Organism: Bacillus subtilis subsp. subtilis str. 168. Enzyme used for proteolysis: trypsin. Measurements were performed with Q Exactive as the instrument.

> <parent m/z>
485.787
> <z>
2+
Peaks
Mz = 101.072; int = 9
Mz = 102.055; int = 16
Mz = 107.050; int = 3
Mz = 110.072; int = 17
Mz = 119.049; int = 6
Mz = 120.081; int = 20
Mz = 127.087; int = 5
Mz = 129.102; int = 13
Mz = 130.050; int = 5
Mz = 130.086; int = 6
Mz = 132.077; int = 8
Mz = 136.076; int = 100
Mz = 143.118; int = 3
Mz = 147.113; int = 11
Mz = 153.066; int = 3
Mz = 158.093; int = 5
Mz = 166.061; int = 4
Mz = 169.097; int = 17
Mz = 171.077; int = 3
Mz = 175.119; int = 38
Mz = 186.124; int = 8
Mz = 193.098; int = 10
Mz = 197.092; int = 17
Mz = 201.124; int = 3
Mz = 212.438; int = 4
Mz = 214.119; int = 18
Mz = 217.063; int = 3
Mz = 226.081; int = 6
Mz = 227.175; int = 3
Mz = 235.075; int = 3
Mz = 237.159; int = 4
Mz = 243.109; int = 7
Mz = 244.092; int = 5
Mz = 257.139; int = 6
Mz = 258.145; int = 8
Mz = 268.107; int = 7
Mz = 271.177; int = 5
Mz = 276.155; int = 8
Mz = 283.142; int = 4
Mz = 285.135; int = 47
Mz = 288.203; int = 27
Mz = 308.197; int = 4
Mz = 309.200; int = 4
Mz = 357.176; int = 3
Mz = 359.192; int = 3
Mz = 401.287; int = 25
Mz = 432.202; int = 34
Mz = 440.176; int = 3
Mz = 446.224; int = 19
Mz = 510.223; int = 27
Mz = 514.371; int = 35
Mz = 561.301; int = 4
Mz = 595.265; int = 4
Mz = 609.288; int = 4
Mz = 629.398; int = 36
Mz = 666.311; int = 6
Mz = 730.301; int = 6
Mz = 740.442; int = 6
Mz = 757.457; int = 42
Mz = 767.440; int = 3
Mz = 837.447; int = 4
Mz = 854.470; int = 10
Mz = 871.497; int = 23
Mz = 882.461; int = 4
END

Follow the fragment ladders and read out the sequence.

Neutral mass 969.559 Da (precursor m/z 485.787, 2+).

The y ladder begins at 19.018 (water plus a proton) and is read from the C-terminus:
y1 175.119: +156.101 = R
y2 288.203: +113.084 = L/I
y3 401.287: +113.084 = L/I
y4 514.371: +113.084 = L/I
y5 629.398: +115.027 = D
y6 757.457: +128.059 = Q
y7 871.497: +114.040 = N
Gap from the last y ion to MH+: 99.07 = V

Peptide matched to the spectrum: VNQDLIIR, computed mass 969.561 Da. Caveat: nothing in these steps tells L from I.

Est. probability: 0.99
Assigned peaks: 101.072 = imm(Q), 158.093 = y1-NH3, 175.119 = y1, 186.124 = a2, 197.092 = b2-NH3, 214.119 = b2, 271.177 = y2-NH3, 288.203 = y2, 357.176 = int. QDL, 401.287 = y3, 440.176 = b4-NH3, 514.371 = y4, 629.398 = y5, 757.457 = y6, 854.470 = y7-NH3, 871.497 = y7